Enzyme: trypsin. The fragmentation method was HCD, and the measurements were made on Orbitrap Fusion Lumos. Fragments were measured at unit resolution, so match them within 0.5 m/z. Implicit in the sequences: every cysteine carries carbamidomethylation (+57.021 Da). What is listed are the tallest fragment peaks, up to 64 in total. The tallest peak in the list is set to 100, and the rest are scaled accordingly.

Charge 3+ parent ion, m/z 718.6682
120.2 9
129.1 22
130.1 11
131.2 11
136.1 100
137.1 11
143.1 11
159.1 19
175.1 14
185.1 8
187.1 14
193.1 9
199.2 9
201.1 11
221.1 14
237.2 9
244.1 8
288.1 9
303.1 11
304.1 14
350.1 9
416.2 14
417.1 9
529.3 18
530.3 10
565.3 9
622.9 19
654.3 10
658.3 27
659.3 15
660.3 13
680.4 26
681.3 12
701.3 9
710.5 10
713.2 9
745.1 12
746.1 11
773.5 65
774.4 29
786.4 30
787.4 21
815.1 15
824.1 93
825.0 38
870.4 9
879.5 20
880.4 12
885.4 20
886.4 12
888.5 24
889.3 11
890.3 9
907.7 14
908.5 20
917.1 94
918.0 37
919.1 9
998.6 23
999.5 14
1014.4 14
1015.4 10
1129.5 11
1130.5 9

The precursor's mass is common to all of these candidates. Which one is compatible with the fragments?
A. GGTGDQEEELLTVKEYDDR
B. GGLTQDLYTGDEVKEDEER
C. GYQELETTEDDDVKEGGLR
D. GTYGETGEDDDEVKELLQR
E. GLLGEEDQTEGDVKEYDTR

D; GTYGETGEDDDEVKELLQR. b and y ions matched: 4 for A, 2 for B, 4 for C, 19 for D and 3 for E.

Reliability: 99%
Fragment annotation:
136.1 → Imm-Y
159.1 → b2
175.1 → y1
303.1 → y2
304.1 → b3-18
416.2 → y3
529.3 → y4
565.3 → y9^2+
622.9 → y10^2+
658.3 → y5
659.3 → y5 13C
680.4 → y11^2+
745.1 → y12^2+
773.5 → y13^2+
786.4 → y6
824.1 → y14^2+
885.4 → y7
886.4 → y7 13C
888.5 → y15^2+
917.1 → y16^2+
998.6 → y17^2+
1014.4 → y8
1015.4 → y8 13C
1129.5 → y9
1130.5 → y9 13C